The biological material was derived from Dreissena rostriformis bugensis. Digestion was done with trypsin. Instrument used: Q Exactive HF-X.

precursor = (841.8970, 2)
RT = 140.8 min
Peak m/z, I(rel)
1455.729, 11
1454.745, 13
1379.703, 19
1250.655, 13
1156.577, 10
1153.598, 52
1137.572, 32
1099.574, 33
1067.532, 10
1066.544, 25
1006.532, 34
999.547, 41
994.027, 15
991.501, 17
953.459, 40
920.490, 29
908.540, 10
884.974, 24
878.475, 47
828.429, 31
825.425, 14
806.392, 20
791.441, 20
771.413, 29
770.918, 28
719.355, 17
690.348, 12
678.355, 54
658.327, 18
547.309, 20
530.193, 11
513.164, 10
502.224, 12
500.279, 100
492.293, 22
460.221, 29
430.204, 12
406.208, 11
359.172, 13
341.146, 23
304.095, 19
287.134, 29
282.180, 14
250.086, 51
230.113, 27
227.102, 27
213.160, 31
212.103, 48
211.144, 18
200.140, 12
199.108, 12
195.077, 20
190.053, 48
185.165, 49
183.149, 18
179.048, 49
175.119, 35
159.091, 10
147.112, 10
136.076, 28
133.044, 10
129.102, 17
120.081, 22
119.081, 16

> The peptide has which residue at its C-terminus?
R, arginine.

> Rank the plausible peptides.
[Acetyl]-M[Oxidation]NPEFQSIGEAFVR (prob. 99%)

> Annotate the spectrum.
imm(F) 120.081 | y1+ 175.119 | b1+ 190.053 | b2+ 304.095 | int NPE 341.146 | y4+ 492.293 | b4-NH3+ 513.164 | b4+ 530.193 | y6+ 678.355 | y12++ 690.348 | y7+ 791.441 | y8+ 878.475 | y9+ 1006.532 | y10+ 1153.598 | y12+ 1379.703

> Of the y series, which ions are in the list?
y1, y4, y6, y7, y8, y9, y10 and y12.